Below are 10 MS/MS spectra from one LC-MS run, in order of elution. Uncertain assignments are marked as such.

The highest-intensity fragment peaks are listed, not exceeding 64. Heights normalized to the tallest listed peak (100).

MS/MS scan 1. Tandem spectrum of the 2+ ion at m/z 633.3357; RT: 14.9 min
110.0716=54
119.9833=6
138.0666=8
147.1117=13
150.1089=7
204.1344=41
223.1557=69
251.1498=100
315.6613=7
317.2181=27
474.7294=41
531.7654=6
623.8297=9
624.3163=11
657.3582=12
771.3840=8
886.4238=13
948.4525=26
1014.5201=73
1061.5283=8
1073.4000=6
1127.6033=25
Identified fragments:
147.1117	y1
204.1344	y2
317.2181	y3
657.3582	y6
886.4238	y8
1014.5201	y9
1127.6033	y10
251.1498	b2
948.4525	b8
474.7294	b8(2+)
1061.5283	b9
223.1557	a2
623.8297	precursor-H2O(2+)
624.3163	precursor-NH3(2+)
110.0716	imm(H)
Leading candidate: HLKDNPQDIGK via the M+1 peak [0.99]
Protein's organism: Psylliodes chrysocephalus
Stretches of unproven order: D4-N5, P6-D8

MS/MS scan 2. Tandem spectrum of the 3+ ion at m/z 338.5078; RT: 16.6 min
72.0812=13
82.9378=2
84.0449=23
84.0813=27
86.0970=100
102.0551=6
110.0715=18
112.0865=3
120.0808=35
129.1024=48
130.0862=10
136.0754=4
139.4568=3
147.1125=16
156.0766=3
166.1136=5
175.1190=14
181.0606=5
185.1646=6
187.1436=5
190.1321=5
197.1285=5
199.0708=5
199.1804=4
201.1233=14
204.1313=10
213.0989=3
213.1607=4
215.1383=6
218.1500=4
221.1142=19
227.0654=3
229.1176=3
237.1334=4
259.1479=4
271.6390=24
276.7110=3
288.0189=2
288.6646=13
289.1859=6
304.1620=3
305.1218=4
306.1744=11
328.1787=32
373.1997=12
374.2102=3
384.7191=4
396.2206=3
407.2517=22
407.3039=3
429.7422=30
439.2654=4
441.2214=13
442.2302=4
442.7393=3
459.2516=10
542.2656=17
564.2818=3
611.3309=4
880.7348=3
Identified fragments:
175.1190	y1
304.1620	y2
441.2214	y3
221.1142	y3(2+)
542.2656	y4
271.6390	y4(2+)
328.1787	y5(2+)
384.7191	y6(2+)
442.2302	y7(2+)
227.0654	b2-H2O
102.0551	a1
84.0449	imm(E-H2O)
86.0970	imm(L/I)
110.0715	imm(H)
112.0865	imm(R-NH3)
Leading candidate: EDILTHER via the M+1 peak [0.99]
Stretches of unproven order: none

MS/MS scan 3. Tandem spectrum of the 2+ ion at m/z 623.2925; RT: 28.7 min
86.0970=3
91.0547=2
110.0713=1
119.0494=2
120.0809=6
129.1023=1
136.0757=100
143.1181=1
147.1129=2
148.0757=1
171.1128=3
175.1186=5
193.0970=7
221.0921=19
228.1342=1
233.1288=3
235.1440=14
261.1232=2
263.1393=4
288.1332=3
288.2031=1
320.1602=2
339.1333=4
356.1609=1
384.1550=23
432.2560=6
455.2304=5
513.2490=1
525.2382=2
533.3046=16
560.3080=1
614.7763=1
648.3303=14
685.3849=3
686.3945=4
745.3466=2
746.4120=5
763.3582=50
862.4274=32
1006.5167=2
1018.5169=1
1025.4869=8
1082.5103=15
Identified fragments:
175.1186	y1
288.2031	y2
432.2560	y4
533.3046	y5
648.3303	y6
763.3582	y7
862.4274	y8
1025.4869	y9
513.2490	y9(2+)
1082.5103	y10
221.0921	b2
384.1550	b3
745.3466	y7-H2O
193.0970	a2
356.1609	a3
614.7763	precursor-NH3(2+)
235.1440	internal-YV-CO
263.1393	internal-YV
320.1602	internal-GYV
86.0970	imm(L/I)
136.0757	imm(Y)
Leading candidate: YGYVDDTGSLR [0.75]

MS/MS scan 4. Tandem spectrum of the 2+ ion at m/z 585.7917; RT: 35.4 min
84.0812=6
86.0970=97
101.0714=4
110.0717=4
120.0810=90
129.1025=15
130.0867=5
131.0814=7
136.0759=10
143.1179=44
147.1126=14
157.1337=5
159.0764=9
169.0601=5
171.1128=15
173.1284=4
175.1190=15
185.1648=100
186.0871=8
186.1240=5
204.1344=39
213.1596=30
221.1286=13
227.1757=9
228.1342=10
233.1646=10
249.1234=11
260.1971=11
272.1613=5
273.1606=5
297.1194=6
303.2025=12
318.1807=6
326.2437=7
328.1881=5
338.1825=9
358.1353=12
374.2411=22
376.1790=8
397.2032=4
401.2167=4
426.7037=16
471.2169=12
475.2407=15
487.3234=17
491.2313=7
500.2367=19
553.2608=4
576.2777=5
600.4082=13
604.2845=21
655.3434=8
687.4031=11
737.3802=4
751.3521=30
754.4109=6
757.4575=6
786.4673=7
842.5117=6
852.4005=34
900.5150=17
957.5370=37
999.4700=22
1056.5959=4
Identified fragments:
175.1190	y1
338.1825	y2
475.2407	y3
604.2845	y4
751.3521	y5
376.1790	y5(2+)
852.4005	y6
426.7037	y6(2+)
999.4700	y7
500.2367	y7(2+)
171.1128	b2
318.1807	b3
491.2313	y7-H2O(2+)
401.2167	b4-H2O
143.1179	a2
221.1286	internal-FT-CO
249.1234	internal-FT
86.0970	imm(L/I)
110.0717	imm(H)
120.0810	imm(F)
136.0759	imm(Y)
Leading candidate: GLFTFEHYR via the M+1 peak [0.99]
Protein's organism: Psylliodes chrysocephalus
Stretches of unproven order: G1-L2

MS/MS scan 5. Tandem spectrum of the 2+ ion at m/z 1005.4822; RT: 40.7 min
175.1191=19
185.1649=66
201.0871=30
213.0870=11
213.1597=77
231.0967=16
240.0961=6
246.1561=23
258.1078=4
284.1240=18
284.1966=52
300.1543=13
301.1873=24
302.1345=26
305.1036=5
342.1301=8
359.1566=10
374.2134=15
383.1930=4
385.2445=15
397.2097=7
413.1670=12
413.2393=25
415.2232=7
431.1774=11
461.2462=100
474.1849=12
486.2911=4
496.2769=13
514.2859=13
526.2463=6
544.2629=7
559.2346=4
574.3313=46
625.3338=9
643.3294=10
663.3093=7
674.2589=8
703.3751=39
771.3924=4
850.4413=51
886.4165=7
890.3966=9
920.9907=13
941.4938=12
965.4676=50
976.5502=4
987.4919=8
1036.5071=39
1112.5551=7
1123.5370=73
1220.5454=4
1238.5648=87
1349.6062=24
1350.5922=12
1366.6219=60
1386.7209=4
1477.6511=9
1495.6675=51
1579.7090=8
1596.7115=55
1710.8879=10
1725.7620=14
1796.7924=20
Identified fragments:
175.1191	y1
246.1561	y2
374.2134	y3
461.2462	y4
574.3313	y5
703.3751	y6
850.4413	y7
965.4676	y8
1036.5071	y9
1123.5370	y10
1238.5648	y11
1366.6219	y12
1495.6675	y13
1596.7115	y14
1725.7620	y15
1796.7924	y16
213.1597	b2
284.1966	b3
413.2393	b4
514.2859	b5
643.3294	b6
771.3924	b7
886.4165	b8
1220.5454	y11-H2O
1349.6062	y12-NH3
1477.6511	y13-H2O
496.2769	b5-H2O
185.1649	a2
385.2445	a4
486.2911	a5
201.0871	internal-AE
213.0870	internal-ET-H2O
231.0967	internal-ET
240.0961	internal-EQ-H2O
258.1078	internal-EQ
284.1240	internal-AET-H2O
300.1543	internal-VAE
302.1345	internal-AET
359.1566	internal-TEQ
431.1774	internal-AETE
474.1849	internal-TEQD
Leading candidate: LVAETEQDSADFEISQAR via the M+1 peak [0.99]
Protein's organism: Psylliodes chrysocephalus
Stretches of unproven order: L1-V2

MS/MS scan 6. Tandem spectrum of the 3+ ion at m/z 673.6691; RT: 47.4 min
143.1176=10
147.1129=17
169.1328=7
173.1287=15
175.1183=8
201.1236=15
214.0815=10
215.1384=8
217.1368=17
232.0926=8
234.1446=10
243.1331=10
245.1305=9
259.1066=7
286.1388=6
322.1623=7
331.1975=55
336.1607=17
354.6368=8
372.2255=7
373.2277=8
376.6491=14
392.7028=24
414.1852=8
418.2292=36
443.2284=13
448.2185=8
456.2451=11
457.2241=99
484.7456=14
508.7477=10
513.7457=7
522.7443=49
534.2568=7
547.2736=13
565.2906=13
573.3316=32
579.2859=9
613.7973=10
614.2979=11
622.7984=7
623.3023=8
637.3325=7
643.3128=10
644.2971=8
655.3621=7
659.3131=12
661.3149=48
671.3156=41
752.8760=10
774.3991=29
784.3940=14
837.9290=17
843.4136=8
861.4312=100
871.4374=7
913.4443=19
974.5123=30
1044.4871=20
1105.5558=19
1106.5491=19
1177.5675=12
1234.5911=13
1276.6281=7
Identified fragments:
175.1183	y1
547.2736	y4
661.3149	y5
774.3991	y6
643.3128	y5-H2O
644.2971	y5-NH3
322.1623	y5-H2O(2+)
913.4443	b16-H2O(2+)
Leading candidate: LLSESDGVEQWINEKDR via the M+1 peak [0.60]

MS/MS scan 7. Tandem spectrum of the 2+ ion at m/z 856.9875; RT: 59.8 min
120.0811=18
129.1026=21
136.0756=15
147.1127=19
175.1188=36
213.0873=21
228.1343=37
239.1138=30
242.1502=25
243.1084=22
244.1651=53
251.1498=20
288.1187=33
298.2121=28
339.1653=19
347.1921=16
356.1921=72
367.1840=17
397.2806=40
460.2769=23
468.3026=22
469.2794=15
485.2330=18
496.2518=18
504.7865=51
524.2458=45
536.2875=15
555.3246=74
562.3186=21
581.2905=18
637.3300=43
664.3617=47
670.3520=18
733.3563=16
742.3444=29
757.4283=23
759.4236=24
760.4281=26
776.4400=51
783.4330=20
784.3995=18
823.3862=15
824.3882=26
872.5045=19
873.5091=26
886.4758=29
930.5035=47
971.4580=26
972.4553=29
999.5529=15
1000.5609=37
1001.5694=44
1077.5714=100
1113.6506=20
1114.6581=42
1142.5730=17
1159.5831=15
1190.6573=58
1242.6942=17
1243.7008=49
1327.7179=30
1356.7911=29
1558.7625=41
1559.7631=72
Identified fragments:
147.1127	y1
244.1651	y2
759.4236	y7
872.5045	y8
1000.5609	y9
1113.6506	y10
1242.6942	y11
228.1343	b2
356.1921	b3
469.2794	b4
129.1026	y1-H2O
339.1653	b3-NH3
581.2905	b5-NH3
760.4281	y7 M+1
873.5091	y8 M+1
1001.5694	y9 M+1
1114.6581	y10 M+1
1243.7008	y11 M+1
Leading candidate: LNQLEIQLTATELPK via the M+2 peak [0.99]
Protein's organism: Psylliodes chrysocephalus
Stretches of unproven order: L1-N2, T9-L13

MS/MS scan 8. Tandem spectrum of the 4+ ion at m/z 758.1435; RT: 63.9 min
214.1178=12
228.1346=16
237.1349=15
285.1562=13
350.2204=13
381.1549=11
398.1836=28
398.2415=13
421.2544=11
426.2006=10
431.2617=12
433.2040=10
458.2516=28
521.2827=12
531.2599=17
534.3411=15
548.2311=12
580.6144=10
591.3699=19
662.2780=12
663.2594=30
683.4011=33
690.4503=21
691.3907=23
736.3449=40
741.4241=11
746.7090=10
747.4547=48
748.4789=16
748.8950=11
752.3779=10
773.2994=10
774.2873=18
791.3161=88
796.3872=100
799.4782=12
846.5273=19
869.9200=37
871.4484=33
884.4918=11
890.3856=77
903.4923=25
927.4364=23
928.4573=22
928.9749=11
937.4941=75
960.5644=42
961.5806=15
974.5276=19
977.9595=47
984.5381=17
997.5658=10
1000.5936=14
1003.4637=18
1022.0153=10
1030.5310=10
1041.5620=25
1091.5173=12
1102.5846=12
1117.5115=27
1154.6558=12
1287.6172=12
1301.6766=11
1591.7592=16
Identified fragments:
458.2516	y3
683.4011	y5
903.4923	y7
974.5276	y8
1102.5846	y9
1591.7592	y13
796.3872	y13(2+)
531.2599	y13(3+)
869.9200	y14(2+)
927.4364	y15(2+)
977.9595	y16(2+)
1091.5173	y19(2+)
237.1349	b2
350.2204	b3
421.2544	b4
534.3411	b5
591.3699	b6
747.4547	b8
846.5273	b9
960.5644	b11
214.1178	internal-GVG
228.1346	internal-GGI
Leading candidate: VHLALGVGVGGITDFPDNYQAGYPKPWR via the M+2 peak [0.99]
Protein's organism: Psylliodes chrysocephalus
Stretches of unproven order: V1-H2, V7-G8, P16-Y19, G22-Y23, P24-K25, P26-R28

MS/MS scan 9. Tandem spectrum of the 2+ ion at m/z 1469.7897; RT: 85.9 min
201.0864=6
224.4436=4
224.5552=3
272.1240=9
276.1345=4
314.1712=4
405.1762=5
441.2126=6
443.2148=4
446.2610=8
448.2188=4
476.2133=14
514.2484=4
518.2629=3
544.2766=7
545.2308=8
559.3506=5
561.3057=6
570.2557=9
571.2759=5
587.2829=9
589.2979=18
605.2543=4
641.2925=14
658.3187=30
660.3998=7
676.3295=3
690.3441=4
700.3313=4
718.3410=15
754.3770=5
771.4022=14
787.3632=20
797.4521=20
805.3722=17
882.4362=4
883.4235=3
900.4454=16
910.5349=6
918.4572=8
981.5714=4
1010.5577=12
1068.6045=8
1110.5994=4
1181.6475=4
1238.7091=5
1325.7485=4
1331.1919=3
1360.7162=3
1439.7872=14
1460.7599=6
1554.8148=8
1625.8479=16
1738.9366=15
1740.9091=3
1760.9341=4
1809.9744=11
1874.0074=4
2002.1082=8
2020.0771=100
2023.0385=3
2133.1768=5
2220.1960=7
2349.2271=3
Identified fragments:
446.2610	y4
559.3506	y5
797.4521	y7
910.5349	y8
981.5714	y9
1068.6045	y10
1238.7091	y12
1325.7485	y13
1439.7872	y14
1554.8148	y15
1625.8479	y16
1738.9366	y17
1809.9744	y18
1010.5577	y20(2+)
2133.1768	y21
276.1345	b3
405.1762	b4
476.2133	b5
589.2979	b6
718.3410	b7
805.3722	b8
918.4572	b9
2002.1082	y20-H2O
700.3313	b7-H2O
787.3632	b8-H2O
900.4454	b9-H2O
448.2188	a5
561.3057	a6
690.3441	a7
1460.7599	precursor-NH3(2+)
201.0864	internal-AE
272.1240	internal-AEA
314.1712	internal-EAL
443.2148	internal-EALE
Leading candidate: GFAEALESIPLALADNSGLSAIHTLGEIK via the M+1 peak [0.99]
Protein's organism: Psylliodes chrysocephalus
Stretches of unproven order: G1-A3, P10-L11, G18-L19, H23-T24, G26-K29

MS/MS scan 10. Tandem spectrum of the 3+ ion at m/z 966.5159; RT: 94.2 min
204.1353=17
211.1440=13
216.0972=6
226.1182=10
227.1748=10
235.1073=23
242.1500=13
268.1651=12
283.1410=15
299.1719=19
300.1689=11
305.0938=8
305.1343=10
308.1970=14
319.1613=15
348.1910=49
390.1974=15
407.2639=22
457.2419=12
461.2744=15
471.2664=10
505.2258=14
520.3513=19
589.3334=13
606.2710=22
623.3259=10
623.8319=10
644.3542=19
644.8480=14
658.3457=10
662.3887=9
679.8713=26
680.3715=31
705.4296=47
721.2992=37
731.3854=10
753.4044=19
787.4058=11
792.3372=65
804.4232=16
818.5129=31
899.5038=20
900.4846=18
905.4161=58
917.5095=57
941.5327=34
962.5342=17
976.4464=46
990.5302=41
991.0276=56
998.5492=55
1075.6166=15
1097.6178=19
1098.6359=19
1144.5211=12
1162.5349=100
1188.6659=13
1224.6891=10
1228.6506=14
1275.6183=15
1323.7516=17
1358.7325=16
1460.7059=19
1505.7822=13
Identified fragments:
204.1353	y2
319.1613	y3
390.1974	y4
505.2258	y5
606.2710	y6
721.2992	y7
792.3372	y8
905.4161	y9
976.4464	y10
1162.5349	y11
1275.6183	y12
1460.7059	y14
787.4058	y15(2+)
990.5302	y19(2+)
235.1073	b2
348.1910	b3
461.2744	b4
589.3334	b5
804.4232	b7
917.5095	b8
1224.6891	b11
1323.7516	b12
1144.5211	y11-H2O
658.3457	b6-H2O
899.5038	b8-H2O
900.4846	b8-NH3
211.1440	internal-LP
216.0972	internal-QS
227.1748	internal-LL
242.1500	internal-LQ
299.1719	internal-LGQ
300.1689	internal-IW
308.1970	internal-LPP
407.2639	internal-PPLV
457.2419	internal-LQSQ
520.3513	internal-PPLVL
991.0276	y19(2+) M+1
Leading candidate: SFLLQSQLPPLVLGQIWALADTDADGK via the M+1 peak [0.95] or SFLLQSQLPPLVLGQ(deam)IWALADTDADGK [0.05]
Either deamidation, or the instrument picked a heavier isotope.
Protein's organism: Psylliodes chrysocephalus
Stretches of unproven order: S1-F2, S6-Q7, P9-L11, G14-Q15, G26-K27

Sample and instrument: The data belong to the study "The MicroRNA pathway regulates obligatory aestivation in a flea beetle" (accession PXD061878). The sample originates from Psylliodes chrysocephalus. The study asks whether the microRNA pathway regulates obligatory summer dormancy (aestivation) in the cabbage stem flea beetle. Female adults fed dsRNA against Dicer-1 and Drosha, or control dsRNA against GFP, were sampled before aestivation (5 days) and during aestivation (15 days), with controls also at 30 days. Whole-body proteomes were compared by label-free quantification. Sample details: material: whole body, adult females (pool of 4). The proteins were cleaved with trypsin. These are HCD spectra acquired on Q Exactive.